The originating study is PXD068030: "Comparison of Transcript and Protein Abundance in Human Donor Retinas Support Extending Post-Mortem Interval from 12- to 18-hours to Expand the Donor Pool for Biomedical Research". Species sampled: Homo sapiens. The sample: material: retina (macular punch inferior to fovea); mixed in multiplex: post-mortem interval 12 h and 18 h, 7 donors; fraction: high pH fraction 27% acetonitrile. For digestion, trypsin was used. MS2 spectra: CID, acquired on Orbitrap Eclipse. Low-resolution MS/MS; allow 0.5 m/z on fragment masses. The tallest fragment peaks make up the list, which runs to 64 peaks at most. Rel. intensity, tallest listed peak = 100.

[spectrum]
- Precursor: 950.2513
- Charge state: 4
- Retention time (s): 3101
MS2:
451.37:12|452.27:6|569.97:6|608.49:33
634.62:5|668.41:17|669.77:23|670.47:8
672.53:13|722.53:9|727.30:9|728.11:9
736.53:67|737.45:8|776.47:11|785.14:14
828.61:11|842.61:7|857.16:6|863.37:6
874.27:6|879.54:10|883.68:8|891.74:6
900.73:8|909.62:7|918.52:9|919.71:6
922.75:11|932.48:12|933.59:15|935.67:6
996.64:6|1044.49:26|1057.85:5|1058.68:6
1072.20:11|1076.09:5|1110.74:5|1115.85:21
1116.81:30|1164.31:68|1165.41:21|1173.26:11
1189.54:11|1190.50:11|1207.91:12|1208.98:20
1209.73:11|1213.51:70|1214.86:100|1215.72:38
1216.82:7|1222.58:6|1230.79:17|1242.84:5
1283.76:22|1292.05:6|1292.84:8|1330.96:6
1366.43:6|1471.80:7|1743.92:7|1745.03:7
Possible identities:
  [TMTpro]-FTDK[TMTpro]DQQPSGSEGEDDDAEAALK[TMTpro]K[TMTpro], probability 0.99
PTMs: a TMTpro tag on the N-terminus, a TMTpro tag on K4, a TMTpro tag on K23 and a TMTpro tag on K24
Precursor mass error: +0.3 ppm
Matched intensity: 41%
Cleavages seen: 17 of 23
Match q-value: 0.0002
Observed mass: 3796.976 Da
Fragment ions: y1+ at 451.37; y5++ at 569.97; b5++ at 608.49; y6++ at 634.62; b3+ at 668.41; b6++ at 672.53; b7++ at 736.53; b8++ or y9++ at 785.14; b9++ at 828.61; y10++ at 842.61; b10++ at 857.16; y2+ at 883.68; b11++ at 900.73; y12++ at 935.67; y3+ at 996.64; y21+++ at 1044.49; y15++ at 1072.20; y16++ or b15++ at 1115.85; y17++ at 1164.31; b16++ at 1173.26; b17++ at 1230.79; y19++ at 1292.05; b19++ at 1330.96; b20++ at 1366.43; b7+ at 1471.80